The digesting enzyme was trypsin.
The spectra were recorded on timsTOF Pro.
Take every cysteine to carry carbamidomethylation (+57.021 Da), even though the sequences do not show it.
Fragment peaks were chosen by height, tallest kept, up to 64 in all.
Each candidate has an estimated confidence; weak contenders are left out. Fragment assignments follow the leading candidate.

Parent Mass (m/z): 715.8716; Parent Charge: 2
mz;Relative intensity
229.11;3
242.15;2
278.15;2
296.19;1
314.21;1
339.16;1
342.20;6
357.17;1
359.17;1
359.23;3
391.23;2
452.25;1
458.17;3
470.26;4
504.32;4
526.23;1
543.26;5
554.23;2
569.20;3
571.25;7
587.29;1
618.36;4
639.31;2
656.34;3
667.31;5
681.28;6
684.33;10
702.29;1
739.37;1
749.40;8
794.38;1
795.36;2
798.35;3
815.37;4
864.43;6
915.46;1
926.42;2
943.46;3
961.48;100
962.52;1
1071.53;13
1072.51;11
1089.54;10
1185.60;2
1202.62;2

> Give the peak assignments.
278.15  y2
391.23  y3
504.32  y4
618.36  y5
749.40  y6
864.43  y7
961.48  y8
1089.54  y9
1202.62  y10
229.11  b2
342.20  b3
470.26  b4
1071.53  y9-H2O
1072.51  y9-NH3
1185.60  y10-NH3
452.25  b4-H2O
795.36  b7-H2O
314.21  a3
242.15  int(IQ)
357.17  int(DIQ)
359.17  int(MNL)
458.17  int(PDMN)
571.25  int(PDMNL)
684.33  int(PDMNLL)

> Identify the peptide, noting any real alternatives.
LDIQPDMNLLMK (near certain, 99%)

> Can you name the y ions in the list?
y2, y3, y4, y5, y6, y7, y8, y9 and y10.